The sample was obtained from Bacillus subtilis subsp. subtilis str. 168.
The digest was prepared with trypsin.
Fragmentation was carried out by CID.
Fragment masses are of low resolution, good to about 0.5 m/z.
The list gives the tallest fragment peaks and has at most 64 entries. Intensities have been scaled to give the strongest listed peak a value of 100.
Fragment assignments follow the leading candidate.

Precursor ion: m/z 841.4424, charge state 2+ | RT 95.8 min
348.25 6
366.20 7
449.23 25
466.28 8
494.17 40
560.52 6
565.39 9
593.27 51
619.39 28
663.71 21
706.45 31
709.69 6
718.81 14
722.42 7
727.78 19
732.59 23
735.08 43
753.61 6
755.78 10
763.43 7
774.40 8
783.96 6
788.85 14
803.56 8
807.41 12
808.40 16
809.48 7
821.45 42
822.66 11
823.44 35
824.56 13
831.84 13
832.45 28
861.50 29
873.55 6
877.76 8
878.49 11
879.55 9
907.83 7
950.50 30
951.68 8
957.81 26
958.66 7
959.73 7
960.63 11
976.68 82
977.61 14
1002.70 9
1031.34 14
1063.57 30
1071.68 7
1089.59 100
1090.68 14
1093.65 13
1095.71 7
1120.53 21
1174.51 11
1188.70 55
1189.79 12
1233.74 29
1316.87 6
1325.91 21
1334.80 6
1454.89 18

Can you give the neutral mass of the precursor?
The neutral mass is 1680.870 Da, from (m/z − 1.00728) × 2.

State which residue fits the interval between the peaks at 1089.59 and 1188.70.
It works out to 99.11, which fits valine (V) (residue mass 99.07).

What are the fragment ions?
348.25 is y3 +SNK, 449.23 is y4 +T, 619.39 is y6 +GI, 732.59 is y7 +I, 861.50 is y8 +E, 976.68 is y9 +D, 1089.59 is y10 +L, 1188.70 is y11 +V, 1454.89 is y13 +EH, 763.43 is y14^2 +A, 494.17 is b4, 593.27 is b5 +V, 706.45 is b6 +L, 821.45 is b7 +D, 950.50 is b8 +E, 1063.57 is b9 +I, 1120.53 is b10 +G, 1233.74 is b11 +I, 1334.80 is b12 +T, 1071.68 is y10-18, 803.56 is b7-18, 1316.87 is b12-18, 466.28 is a4, 565.39 is a5, 832.45 is prec-18^2, 951.68 is b8 M+1, 977.61 is y9 M+1, 1090.68 is y10 M+1, 1189.79 is y11 M+1

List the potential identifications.
[Carbamidomethyl]-VAEHVLDEIGITSNK [probable]

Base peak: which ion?
m/z 1089.59 is assigned as y10, that is, the last 10 residues (LDEIGITSNK), charge 1+.

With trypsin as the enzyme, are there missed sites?
No.